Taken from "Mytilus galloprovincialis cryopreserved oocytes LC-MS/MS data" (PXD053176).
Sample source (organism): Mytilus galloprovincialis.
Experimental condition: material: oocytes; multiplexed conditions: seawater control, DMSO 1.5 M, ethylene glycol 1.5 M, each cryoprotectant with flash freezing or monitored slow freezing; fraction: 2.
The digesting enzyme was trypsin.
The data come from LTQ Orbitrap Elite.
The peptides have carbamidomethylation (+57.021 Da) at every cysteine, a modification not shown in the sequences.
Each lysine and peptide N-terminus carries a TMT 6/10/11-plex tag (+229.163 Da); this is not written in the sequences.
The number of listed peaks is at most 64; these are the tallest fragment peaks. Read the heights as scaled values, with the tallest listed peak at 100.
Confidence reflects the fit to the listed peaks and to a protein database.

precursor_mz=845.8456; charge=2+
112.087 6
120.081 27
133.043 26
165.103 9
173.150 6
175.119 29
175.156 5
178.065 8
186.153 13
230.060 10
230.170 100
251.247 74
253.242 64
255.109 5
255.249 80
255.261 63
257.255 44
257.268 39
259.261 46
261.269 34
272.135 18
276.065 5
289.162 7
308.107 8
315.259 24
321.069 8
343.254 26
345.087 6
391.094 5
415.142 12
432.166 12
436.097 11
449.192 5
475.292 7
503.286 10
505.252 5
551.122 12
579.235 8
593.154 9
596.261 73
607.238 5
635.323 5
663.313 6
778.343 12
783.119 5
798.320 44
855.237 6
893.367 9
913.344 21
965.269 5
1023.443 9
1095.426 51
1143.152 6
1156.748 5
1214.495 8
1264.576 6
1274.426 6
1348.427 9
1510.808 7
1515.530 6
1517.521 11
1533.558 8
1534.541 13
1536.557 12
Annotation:
175.119 y1
289.162 y2
449.192 y3
596.261 y4
798.320 y6
913.344 y7
1348.427 y10
343.254 b1
503.286 b2
663.313 b3
778.343 b4
893.367 b5
1095.426 b7
272.135 y2-NH3
432.166 y3-NH3
579.235 y4-NH3
315.259 a1
475.292 a2
635.323 a3
391.094 int. CDD
436.097 int. CCD
551.122 int. CCDD
112.087 imm R-NH3
120.081 imm F
133.043 imm C(cam)
230.170 intact tag
Peptide matches:
1. LCCDDSDFCNR (confident)
Mods: only the fixed ones; Molecular formula: C63[13C]4H104N19[15N]O25S3; Calculated monoisotopic mass: 1689.6748 Da; Intensity explained: 46%; Neutral mass: 1689.677 Da; Residues the ladder does not order: S6-D7